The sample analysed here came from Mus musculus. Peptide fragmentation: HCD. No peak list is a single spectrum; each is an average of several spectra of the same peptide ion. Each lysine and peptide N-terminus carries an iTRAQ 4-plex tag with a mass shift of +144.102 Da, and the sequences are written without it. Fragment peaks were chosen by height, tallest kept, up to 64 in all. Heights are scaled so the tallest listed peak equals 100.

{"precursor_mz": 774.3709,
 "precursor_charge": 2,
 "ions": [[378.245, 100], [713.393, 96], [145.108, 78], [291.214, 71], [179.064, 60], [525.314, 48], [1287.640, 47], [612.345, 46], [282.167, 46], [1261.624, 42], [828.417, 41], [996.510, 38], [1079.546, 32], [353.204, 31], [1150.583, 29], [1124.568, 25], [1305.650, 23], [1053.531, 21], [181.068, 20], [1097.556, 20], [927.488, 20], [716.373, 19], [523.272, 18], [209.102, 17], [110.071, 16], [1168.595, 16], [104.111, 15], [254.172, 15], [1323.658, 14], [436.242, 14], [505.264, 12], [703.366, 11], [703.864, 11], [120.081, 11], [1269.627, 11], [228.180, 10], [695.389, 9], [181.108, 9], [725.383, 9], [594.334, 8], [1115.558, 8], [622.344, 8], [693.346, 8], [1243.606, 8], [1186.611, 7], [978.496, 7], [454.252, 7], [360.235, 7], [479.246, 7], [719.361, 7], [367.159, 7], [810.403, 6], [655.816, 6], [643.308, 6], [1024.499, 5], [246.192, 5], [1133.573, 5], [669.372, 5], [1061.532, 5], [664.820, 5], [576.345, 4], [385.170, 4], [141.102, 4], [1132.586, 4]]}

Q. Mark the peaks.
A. {"291.21": "y1 +K", "378.25": "y2 +S", "525.31": "y3 +F", "612.35": "y4 +S", "713.39": "y5 +T", "828.42": "y6 +D", "927.49": "y7 +V", "282.17": "b1 +H", "353.20": "b2 +A", "454.25": "b3 +T", "360.24": "y2-H2O", "594.33": "y4-H2O", "695.39": "y5-H2O", "810.40": "y6-H2O", "996.51": "y8-H3PO4", "1097.56": "y9-H3PO4", "1168.60": "y10-H3PO4", "436.24": "b3-H2O", "523.27": "b4-H3PO4", "622.34": "b5-H3PO4", "254.17": "a1", "725.38": "parent-H3PO4 2+", "110.07": "immonium H", "120.08": "immonium F", "145.11": "intact tag"}

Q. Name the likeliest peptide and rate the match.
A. {"HATS[Phospho]VDTSFSK": 0.95}

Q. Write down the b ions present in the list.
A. b1, b2 and b3.

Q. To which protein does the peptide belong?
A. Dedicator of cytokinesis protein 10 (Dock10, Q8BZN6), residues 1254 to 1264.